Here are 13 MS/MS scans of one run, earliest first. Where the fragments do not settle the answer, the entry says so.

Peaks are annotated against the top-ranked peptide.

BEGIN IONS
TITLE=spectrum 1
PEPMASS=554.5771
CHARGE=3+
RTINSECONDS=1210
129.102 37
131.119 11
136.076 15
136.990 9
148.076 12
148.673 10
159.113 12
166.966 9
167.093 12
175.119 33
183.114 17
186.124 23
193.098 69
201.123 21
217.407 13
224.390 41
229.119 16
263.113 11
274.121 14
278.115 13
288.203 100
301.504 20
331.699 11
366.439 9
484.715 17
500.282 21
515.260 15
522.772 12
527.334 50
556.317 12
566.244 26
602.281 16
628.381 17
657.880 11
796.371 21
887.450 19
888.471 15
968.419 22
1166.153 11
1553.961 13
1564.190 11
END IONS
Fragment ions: 175.119 (y1 +R); 515.260 (y5); 602.281 (y6 +S); 796.371 (y7 +H[Carbamidomethyl]); 968.419 (y9 +GD); 484.715 (y9²⁺); 566.244 (y10²⁺ +Y); 229.119 (b2 +ID); 201.123 (a2); 136.076 (Imm-Y)
Suggested sequence: IDTSNYGDH[Carbamidomethyl]SGPGER
Posterior probability: 0.75

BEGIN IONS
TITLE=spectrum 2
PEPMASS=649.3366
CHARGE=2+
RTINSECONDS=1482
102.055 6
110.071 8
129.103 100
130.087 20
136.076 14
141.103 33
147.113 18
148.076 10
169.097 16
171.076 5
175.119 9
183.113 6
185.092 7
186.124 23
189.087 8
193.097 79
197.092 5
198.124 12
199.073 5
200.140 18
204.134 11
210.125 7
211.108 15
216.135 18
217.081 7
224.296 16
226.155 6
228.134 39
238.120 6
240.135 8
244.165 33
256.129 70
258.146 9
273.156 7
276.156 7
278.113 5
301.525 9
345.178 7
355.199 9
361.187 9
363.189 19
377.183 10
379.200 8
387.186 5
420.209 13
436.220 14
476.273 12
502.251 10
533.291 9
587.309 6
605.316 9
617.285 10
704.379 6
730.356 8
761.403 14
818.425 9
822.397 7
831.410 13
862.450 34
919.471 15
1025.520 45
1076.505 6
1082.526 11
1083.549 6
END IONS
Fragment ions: 147.113 (y1 +K); 276.156 (y2 +E); 363.189 (y3 +S); 476.273 (y4 +L); 605.316 (y5 +E); 704.379 (y6 +V); 761.403 (y7 +G); 862.450 (y8 +T); 1025.520 (y9 +Y); 273.156 (b2 +[Carbamidomethyl]-SK); 436.220 (b3 +Y); 822.397 (b7); 129.103 (y1-H2O); 130.087 (y1-NH3); 258.146 (y2-H2O); 345.178 (y3-H2O); 587.309 (y5-H2O); 256.129 (b2-NH3); 387.186 (int(TGVE)); 102.055 (Imm-E); 136.076 (Imm-Y)
Suggested sequence: [Carbamidomethyl]-SKYTGVELSEK
Posterior probability: 0.55
Also possible: SK[Carbamidomethyl]YTGVELSEK - 0.15
Positional isomers that this scan does not fully resolve.

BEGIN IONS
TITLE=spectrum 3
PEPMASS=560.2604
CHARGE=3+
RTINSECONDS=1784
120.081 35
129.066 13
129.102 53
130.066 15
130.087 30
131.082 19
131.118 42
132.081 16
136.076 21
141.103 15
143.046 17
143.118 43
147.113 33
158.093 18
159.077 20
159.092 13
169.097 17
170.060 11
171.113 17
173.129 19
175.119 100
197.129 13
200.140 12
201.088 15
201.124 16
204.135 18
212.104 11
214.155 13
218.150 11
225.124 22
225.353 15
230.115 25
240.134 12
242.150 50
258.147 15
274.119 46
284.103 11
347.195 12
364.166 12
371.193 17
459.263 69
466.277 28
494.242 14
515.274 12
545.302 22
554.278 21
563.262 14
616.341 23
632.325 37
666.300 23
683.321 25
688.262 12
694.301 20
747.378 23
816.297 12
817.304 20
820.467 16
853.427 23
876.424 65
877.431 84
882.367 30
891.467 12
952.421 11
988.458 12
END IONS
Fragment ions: 175.119 (y1 +R); 554.278 (y4 +QNH); 683.321 (y5 +E); 853.427 (y7 +GL); 563.262 (b5); 694.301 (b6 +M); 882.367 (b8 +MG); 158.093 (y1-NH3); 666.300 (y5-NH3); 371.193 (int(LEQ)); 120.081 (Imm-F)
Suggested sequence: FRDSGMMGLEQNHR via the M+1 peak
Posterior probability: 0.99
Theoretical neutral mass: 1676.7511 Da
From protein: 1D-myo-inositol 2-acetamido-2-deoxy-alpha-D-glucopyranoside deacetylase (mshB, A0ABY6IDE9)
Protein's organism: Streptomyces peucetius

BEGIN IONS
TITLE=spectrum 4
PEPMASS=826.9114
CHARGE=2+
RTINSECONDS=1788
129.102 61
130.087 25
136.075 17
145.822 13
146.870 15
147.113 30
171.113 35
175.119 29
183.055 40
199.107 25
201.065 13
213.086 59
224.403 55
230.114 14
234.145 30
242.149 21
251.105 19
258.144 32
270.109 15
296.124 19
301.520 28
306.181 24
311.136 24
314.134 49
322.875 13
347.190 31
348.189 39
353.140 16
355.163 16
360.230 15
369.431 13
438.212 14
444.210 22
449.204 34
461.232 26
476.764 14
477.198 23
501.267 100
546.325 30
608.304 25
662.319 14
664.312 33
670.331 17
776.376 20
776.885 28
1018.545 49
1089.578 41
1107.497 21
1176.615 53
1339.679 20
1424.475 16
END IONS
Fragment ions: 147.113 (y1 +K); 234.145 (y2 +S); 348.189 (y3 +N); 546.325 (y5 +VV); 1018.545 (y9); 1089.578 (y10 +A); 1176.615 (y11 +S); 1339.679 (y12 +Y); 776.376 (y14²⁺ +PD); 199.107 (b2 +TP); 314.134 (b3 +D); 477.198 (b4 +Y); 1107.497 (b10); 129.102 (y1-H2O); 130.087 (y1-NH3); 501.267 (y9-NH3²⁺); 296.124 (b3-H2O); 171.113 (a2); 449.204 (a4); 213.086 (int(PD)); 251.105 (int(YS)); 136.075 (Imm-Y); 776.885 (y14²⁺ isotope)
Suggested sequence: TPDYSATAK[Carbamidomethyl]DVVNSK
Posterior probability: 0.60
Also possible: TPDYSATAKD[Carbamidomethyl]VVNSK - 0.10
Positional isomers that this scan does not fully resolve.

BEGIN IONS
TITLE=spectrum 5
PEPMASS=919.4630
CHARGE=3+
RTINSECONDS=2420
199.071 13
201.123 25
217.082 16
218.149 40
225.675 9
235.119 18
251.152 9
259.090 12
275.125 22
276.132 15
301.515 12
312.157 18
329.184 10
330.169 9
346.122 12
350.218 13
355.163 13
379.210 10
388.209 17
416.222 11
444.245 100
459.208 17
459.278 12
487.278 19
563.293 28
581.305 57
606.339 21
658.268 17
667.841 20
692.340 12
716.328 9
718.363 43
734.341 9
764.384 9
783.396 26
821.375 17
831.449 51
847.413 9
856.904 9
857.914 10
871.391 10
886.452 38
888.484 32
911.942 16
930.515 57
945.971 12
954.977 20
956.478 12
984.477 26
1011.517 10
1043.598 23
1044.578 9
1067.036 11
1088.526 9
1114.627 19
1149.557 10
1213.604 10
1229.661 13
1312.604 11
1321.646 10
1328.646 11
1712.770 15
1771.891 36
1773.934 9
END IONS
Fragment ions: 218.149 (y2 +AK); 444.245 (y4 +PE); 581.305 (y5 +H); 718.363 (y6 +H); 831.449 (y7 +I); 416.222 (y7²⁺); 930.515 (y8 +V); 1043.598 (y9 +I); 1114.627 (y10 +A); 1229.661 (y11 +D); 1771.891 (y16); 886.452 (y16²⁺); 954.977 (y17²⁺ +H); 1011.517 (y18²⁺ +L); 1213.604 (y21²⁺ +EFQ); 1321.646 (y23²⁺ +SE); 201.123 (b2 +LS); 330.169 (b3 +E); 459.208 (b4 +E); 734.341 (b6 +FQ); 847.413 (b7 +L); 984.477 (b8 +H); 821.375 (b14²⁺); 1712.770 (b15 +A); 856.904 (b15²⁺); 329.184 (y3-H2O); 563.293 (y5-H2O); 606.339 (y11-H2O²⁺); 945.971 (y17-H2O²⁺); 1067.036 (y19-NH3²⁺); 312.157 (b3-H2O); 716.328 (b6-H2O); 956.478 (a8); 199.071 (int(SE-H2O)); 217.082 (int(SE)); 235.119 (int(HP)); 251.152 (int(LH)); 259.090 (int(EE)); 275.125 (int(HH)); 276.132 (int(FQ)); 346.122 (int(SEE)); 350.218 (int(VIH)); 355.163 (int(PEQ)); 379.210 (int(QLH)); 388.209 (int(IHH)); 487.278 (int(VIHH)); 658.268 (int(PEQSTD))
Suggested sequence: LSEEFQLHPEQSTDAIVIHHPEAK via the M+1 peak
Posterior probability: 0.99
Theoretical neutral mass: 2754.3613 Da
From protein: Methionine synthase (metH, A0ABY6I2M6)
Protein's organism: Streptomyces peucetius

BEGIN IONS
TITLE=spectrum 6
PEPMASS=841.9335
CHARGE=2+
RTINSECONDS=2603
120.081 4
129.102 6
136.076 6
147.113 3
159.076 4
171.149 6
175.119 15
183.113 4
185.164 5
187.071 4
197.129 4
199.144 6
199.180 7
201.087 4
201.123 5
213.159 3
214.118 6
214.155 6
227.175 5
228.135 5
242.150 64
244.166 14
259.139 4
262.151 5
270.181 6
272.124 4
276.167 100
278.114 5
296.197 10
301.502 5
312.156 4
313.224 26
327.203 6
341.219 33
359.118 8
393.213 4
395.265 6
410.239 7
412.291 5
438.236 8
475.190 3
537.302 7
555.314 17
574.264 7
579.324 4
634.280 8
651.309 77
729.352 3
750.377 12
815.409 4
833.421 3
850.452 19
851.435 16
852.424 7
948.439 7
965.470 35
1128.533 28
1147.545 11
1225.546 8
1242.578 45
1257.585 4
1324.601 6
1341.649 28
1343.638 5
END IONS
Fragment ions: 175.119 (y1 +R); 276.167 (y2 +T); 651.309 (y5 +PYD); 750.377 (y6 +V); 965.470 (y8 +NT); 1128.533 (y9 +Y); 1242.578 (y10 +N); 1341.649 (y11 +V); 242.150 (b3 +AGI); 341.219 (b4 +V); 259.139 (y2-NH3); 634.280 (y5-NH3); 833.421 (y7-H2O); 948.439 (y8-NH3); 1225.546 (y10-NH3); 537.302 (b6-NH3); 214.155 (a3); 313.224 (a4); 171.149 (int(VV-CO)); 183.113 (int(TV-H2O)); 185.164 (int(IV-CO)); 197.129 (int(VP)); 199.144 (int(VV)); 201.123 (int(TV)); 213.159 (int(IV)); 214.118 (int(VN)); 270.181 (int(GIV)); 278.114 (int(NY)); 136.076 (Imm-Y)
Suggested sequence: AGIVVNYNTVPYDTR via the M+1 peak
Posterior probability: 0.99
Theoretical neutral mass: 1680.8471 Da

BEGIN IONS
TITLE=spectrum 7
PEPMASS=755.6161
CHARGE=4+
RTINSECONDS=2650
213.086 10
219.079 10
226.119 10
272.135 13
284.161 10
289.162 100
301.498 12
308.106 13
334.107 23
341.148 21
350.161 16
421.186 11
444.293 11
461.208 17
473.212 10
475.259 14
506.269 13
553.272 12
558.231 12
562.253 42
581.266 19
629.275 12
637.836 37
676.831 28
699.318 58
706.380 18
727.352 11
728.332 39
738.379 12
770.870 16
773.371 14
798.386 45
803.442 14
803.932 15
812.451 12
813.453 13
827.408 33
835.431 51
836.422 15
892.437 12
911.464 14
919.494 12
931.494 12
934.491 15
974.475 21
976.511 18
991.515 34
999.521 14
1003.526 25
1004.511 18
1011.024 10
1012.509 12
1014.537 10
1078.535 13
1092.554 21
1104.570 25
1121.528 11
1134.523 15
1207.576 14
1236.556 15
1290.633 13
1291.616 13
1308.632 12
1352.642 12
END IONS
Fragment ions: 289.162 (y2 +NR); 461.208 (y4 +GD); 562.253 (y5 +T); 699.318 (y6 +H); 350.161 (y6²⁺); 798.386 (y7 +V); 911.464 (y8 +I); 1012.509 (y9 +T); 1352.642 (y12 +PDQ); 676.831 (y12²⁺); 727.352 (y13²⁺ +T); 770.870 (y14²⁺ +S); 892.437 (y16²⁺ +N[Deamidated]K); 581.266 (b6); 728.332 (b7 +F); 827.408 (b8 +V); 974.475 (b9 +F); 1121.528 (b10 +F); 272.135 (y2-NH3); 553.272 (a6); 213.086 (int(PD))
Suggested sequence: VASDAHFVFFNN[Deamidated]KSTPDQTIVHTGDNR via the M+1 peak
Posterior probability: 0.65
Also possible: VASDAHFVFFN[Deamidated]NKSTPDQTIVHTGDNR via the M+1 peak - 0.20
From protein: TerD family protein (OGH68_16525, A0ABY6IAE5)
Protein's organism: Streptomyces peucetius

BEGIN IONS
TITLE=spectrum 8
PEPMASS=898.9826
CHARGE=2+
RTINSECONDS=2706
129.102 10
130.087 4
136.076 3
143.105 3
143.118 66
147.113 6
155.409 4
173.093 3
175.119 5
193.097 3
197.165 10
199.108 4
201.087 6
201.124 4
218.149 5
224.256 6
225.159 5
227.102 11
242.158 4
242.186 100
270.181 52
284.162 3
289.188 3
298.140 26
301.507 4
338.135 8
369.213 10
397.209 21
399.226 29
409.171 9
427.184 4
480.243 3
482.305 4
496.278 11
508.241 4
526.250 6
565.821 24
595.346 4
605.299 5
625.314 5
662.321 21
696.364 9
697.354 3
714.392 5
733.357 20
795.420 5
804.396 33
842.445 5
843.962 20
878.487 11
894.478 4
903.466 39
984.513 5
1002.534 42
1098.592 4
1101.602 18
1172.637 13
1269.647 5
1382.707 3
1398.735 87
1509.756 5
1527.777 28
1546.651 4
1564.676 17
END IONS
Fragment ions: 175.119 (y1 +R); 605.299 (y7); 662.321 (y8 +G); 733.357 (y9 +A); 804.396 (y10 +A); 903.466 (y11 +V); 1002.534 (y12 +V); 1101.602 (y13 +V); 1172.637 (y14 +A); 1398.735 (y16 +PE); 1527.777 (y17 +E); 270.181 (b2 +[Carbamidomethyl]-LV); 399.226 (b3 +E); 496.278 (b4 +P); 625.314 (b5 +E); 696.364 (b6 +A); 795.420 (b7 +V); 984.513 (y12-H2O); 1509.756 (y17-H2O); 143.118 (a1); 242.186 (a2); 173.093 (int(EA-CO)); 199.108 (int(EP-CO)); 201.087 (int(EA)); 227.102 (int(EP)); 298.140 (int(PEA)); 397.209 (int(PEAV)); 427.184 (int(EPEA)); 595.346 (int(PEAVVV))
Suggested sequence: [Carbamidomethyl]-LVEPEAVVVAAGGTSGAGR
Posterior probability: 0.70

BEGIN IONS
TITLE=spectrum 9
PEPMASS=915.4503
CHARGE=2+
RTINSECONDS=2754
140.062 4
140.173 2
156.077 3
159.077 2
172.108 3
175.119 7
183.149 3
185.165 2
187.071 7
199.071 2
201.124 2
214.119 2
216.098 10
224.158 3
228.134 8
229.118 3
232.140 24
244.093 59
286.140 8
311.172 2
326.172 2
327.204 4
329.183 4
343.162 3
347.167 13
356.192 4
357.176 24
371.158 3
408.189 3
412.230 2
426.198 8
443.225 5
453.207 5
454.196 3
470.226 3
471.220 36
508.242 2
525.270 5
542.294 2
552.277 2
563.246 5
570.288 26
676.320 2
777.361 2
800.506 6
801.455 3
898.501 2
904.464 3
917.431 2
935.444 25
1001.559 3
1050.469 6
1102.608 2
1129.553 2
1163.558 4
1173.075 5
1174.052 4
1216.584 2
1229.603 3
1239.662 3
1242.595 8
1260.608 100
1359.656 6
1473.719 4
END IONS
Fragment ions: 175.119 (y1 +R); 232.140 (y2 +G); 347.167 (y3 +D); 563.246 (y5 +TD); 676.320 (y6 +I); 935.444 (y9 +GTT); 1050.469 (y10 +D); 1163.558 (y11 +L); 1260.608 (y12 +P); 1473.719 (y14 +NV); 244.093 (b2 +[Carbamidomethyl]-AD); 357.176 (b3 +L); 471.220 (b4 +N); 570.288 (b5 +V); 917.431 (y9-H2O); 1242.595 (y12-H2O); 453.207 (b4-H2O); 454.196 (b4-NH3); 552.277 (b5-H2O); 216.098 (a2); 329.183 (a3); 443.225 (a4); 542.294 (a5); 159.077 (int(GT)); 201.124 (int(DL-CO)); 214.119 (int(NV)); 228.134 (int(LN)); 229.118 (int(DL)); 286.140 (int(LDG)); 311.172 (int(NVP)); 326.172 (int(PLD)); 327.204 (int(LNV)); 343.162 (int(DLN))
Suggested sequence: [Carbamidomethyl]-ADLNVPLDGTTITDDGR
Posterior probability: 0.70

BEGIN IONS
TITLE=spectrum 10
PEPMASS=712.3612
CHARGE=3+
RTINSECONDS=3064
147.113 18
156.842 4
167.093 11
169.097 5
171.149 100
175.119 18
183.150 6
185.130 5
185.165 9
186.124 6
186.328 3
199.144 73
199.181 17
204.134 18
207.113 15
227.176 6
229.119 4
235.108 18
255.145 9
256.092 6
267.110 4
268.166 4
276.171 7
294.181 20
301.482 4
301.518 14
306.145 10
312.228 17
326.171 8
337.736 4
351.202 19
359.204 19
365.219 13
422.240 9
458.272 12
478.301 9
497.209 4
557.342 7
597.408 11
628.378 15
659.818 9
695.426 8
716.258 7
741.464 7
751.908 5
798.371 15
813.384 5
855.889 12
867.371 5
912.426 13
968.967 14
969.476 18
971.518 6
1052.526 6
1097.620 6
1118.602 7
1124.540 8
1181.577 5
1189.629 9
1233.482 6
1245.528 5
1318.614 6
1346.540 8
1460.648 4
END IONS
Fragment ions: 147.113 (y1 +K); 294.181 (y2 +F); 365.219 (y3 +A); 478.301 (y4 +L); 1052.526 (y9); 1181.577 (y10 +E); 659.818 (y11²⁺ +H); 798.371 (y14²⁺ +GGY); 855.889 (y15²⁺ +D); 912.426 (y16²⁺ +L); 968.967 (y17²⁺ +L); 199.144 (b2 +VV); 312.228 (b3 +L); 276.171 (y2-H2O); 171.149 (a2); 185.130 (int(LA)); 199.181 (int(LL-CO)); 227.176 (int(LL)); 229.119 (int(LD)); 267.110 (int(HE)); 969.476 (y17²⁺ isotope)
Suggested sequence: VVLLDGGYHEVDSSE[Carbamidomethyl]LAFK
Posterior probability: 0.35
Also possible: VVLLDGGYHEVD[Carbamidomethyl]SSELAFK - 0.30; VVLLDGGYH[Carbamidomethyl]EVDSSELAFK - 0.05
Positional isomers that this scan does not fully resolve.

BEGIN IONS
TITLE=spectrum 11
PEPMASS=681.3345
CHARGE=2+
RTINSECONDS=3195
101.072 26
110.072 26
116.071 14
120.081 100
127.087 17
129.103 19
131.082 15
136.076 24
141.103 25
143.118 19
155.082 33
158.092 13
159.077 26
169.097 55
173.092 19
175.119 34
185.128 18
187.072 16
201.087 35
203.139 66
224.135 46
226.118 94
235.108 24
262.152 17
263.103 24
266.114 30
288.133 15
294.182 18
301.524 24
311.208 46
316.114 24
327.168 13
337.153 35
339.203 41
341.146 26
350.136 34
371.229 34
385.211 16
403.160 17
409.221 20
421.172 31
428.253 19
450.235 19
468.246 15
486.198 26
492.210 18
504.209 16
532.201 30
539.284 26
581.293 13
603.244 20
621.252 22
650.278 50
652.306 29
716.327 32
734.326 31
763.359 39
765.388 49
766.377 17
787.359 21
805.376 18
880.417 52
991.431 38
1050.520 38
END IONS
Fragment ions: 203.139 (y2 +LA); 371.229 (y4 +PA); 428.253 (y5 +G); 159.077 (b2 +AS); 421.172 (b4 +FD); 492.210 (b5 +A); 621.252 (b6 +E); 805.376 (b8 +LA); 991.431 (b10 +EG); 185.128 (y2-H2O); 539.284 (y6-H2O); 288.133 (b3-H2O); 403.160 (b4-H2O); 603.244 (b6-H2O); 716.327 (b7-H2O); 787.359 (b8-H2O); 131.082 (a2); 226.118 (int(GPA)); 316.114 (int(DAE)); 339.203 (int(GPAL)); 350.136 (int(SFD)); 385.211 (int(AELA)); 120.081 (Imm-F)
Suggested sequence: ASFDAELAEGPALA
Posterior probability: 0.99
Theoretical neutral mass: 1360.6511 Da

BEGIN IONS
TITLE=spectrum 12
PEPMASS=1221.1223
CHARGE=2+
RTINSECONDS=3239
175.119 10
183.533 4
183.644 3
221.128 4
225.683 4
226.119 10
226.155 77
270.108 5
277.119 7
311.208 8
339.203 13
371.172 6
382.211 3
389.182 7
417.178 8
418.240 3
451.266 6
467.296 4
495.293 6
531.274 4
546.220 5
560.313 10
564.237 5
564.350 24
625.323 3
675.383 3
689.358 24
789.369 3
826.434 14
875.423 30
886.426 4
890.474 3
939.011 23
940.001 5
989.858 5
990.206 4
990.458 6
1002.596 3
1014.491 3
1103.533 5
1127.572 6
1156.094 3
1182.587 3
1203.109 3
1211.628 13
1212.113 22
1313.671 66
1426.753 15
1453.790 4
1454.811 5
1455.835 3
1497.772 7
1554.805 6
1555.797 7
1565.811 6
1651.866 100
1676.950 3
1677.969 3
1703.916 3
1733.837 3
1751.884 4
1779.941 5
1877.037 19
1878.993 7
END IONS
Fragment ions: 175.119 (y1 +R); 418.240 (y4 +ATA); 560.313 (y6 +AA); 689.358 (y7 +E); 875.423 (y9 +AD); 990.458 (y10 +D); 1103.533 (y11 +L); 1313.671 (y13 +PL); 1426.753 (y14 +L); 1497.772 (y15 +A); 1554.805 (y16 +G); 1651.866 (y17 +P); 826.434 (y17²⁺); 1779.941 (y18 +K); 890.474 (y18²⁺); 1877.037 (y19 +P); 939.011 (y19²⁺); 1156.094 (y23²⁺); 564.237 (b5); 789.369 (b7 +PK); 886.426 (b8 +P); 1014.491 (b10 +GA); 1127.572 (b11 +L); 1565.811 (b15); 1751.884 (b17 +AD); 270.108 (b3-H2O); 417.178 (b4-H2O); 546.220 (b5-H2O); 1211.628 (precursor-H2O²⁺); 1212.113 (precursor-NH3²⁺); 226.119 (int(PGA)); 226.155 (int(PK)); 277.119 (int(FE)); 339.203 (int(PGAL)); 451.266 (int(PKPGA)); 564.350 (int(PKPGAL)); 625.323 (int(PLLDAD)); 1555.797 (y16 isotope)
Suggested sequence: EGTFEPKPGALPLLDADEAAATAR via the M+1 peak
Posterior probability: 0.99
Theoretical neutral mass: 2439.2282 Da

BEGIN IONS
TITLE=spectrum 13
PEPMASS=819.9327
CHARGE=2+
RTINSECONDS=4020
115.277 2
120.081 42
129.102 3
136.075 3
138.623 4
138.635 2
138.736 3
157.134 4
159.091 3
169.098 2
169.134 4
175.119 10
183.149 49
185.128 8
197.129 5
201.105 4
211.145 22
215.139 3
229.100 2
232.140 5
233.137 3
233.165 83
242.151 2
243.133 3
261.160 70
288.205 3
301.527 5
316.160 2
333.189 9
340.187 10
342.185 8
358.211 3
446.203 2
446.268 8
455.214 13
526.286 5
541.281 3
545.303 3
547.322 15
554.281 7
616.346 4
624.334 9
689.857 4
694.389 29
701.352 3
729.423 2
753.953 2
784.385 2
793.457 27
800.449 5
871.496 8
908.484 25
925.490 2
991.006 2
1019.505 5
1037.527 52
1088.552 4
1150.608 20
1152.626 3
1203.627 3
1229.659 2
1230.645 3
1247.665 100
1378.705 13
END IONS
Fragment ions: 175.119 (y1 +R); 232.140 (y2 +G); 333.189 (y3 +T); 446.268 (y4 +I); 547.322 (y5 +T); 694.389 (y6 +F); 793.457 (y7 +V); 908.484 (y8 +D); 1037.527 (y9 +E); 1150.608 (y10 +I); 1247.665 (y11 +P); 624.334 (y11²⁺); 1378.705 (y12 +M); 689.857 (y12²⁺); 261.160 (b2 +FL); 316.160 (y3-NH3); 1019.505 (y9-H2O); 1229.659 (y11-H2O); 1230.645 (y11-NH3); 233.165 (a2); 183.149 (int(PI-CO)); 197.129 (int(TI-H2O)); 201.105 (int(MP-CO)); 211.145 (int(PI)); 215.139 (int(TI)); 229.100 (int(MP)); 243.133 (int(IE)); 340.187 (int(PIE)); 342.185 (int(LMP)); 455.214 (int(PIED)); 554.281 (int(PIEDV)); 701.352 (int(PIEDVF)); 120.081 (Imm-F)
Suggested sequence: FLMPIEDVFTITGR
Posterior probability: 0.99
Theoretical neutral mass: 1637.8487 Da
From protein: Elongation factor Tu (tuf, A0ABY6ICY7)
Protein's organism: Streptomyces peucetius

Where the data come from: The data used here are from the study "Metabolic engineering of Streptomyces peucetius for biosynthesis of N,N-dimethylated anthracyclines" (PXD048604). Sample origin: Streptomyces peucetius subsp. caesius. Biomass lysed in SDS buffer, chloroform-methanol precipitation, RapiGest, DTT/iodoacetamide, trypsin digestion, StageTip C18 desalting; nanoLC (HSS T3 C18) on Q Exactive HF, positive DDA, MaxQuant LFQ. The proteins underwent trypsin digestion. Fragmentation was carried out by HCD, with Q Exactive HF as the instrument.